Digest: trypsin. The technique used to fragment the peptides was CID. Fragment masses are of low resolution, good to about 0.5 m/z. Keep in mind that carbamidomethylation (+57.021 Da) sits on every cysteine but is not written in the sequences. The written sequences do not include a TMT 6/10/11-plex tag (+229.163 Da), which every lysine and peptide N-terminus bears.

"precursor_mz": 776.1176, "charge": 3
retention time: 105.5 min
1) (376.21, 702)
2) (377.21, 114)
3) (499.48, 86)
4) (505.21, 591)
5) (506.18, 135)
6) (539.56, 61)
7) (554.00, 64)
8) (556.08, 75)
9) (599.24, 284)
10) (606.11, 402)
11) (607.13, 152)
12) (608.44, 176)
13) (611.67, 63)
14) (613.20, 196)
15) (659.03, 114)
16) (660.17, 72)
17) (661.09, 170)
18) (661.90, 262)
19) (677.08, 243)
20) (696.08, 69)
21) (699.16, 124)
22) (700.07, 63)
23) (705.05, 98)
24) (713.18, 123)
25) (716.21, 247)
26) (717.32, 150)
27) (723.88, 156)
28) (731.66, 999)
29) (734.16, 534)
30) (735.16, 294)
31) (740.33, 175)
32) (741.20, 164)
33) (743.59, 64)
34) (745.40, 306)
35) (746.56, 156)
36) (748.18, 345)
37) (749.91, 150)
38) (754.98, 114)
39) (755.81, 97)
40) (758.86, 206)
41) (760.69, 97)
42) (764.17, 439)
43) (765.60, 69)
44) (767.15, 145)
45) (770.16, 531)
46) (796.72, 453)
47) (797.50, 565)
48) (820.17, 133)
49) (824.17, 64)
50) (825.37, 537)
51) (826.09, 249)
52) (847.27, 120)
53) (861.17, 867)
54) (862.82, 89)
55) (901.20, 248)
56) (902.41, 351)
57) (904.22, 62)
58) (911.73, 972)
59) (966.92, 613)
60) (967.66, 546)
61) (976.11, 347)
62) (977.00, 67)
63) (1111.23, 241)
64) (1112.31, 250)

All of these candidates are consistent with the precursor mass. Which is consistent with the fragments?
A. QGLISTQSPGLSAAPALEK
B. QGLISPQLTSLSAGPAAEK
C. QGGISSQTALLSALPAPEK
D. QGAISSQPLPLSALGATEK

The answer is D. The number of matched b and y ions is 3 for A, 3 for B, 3 for C and 11 for D.

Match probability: 99%
Annotated peaks: {"b17²⁺": 911.73, "b16²⁺": 861.17, "y1": 376.21, "b18-H2O²⁺": 966.92, "y2": 505.21, "b15²⁺": 825.37, "y5": 734.16, "prec-H2O³⁺": 770.16, "b14²⁺": 796.72, "y3": 606.11, "b17-H2O²⁺": 902.41, "b18²⁺": 976.11, "y5+i": 735.16, "b4": 599.24, "b7": 901.20, "y5-H2O": 716.21, "y4": 677.08, "y10²⁺": 608.44, "b13²⁺": 740.33, "b11²⁺": 661.09, "y3+i": 607.13, "y5-H2O+i": 717.32, "y2+i": 506.18, "y12²⁺": 713.18, "y6": 847.27, "y1+i": 377.21, "b9²⁺": 556.08}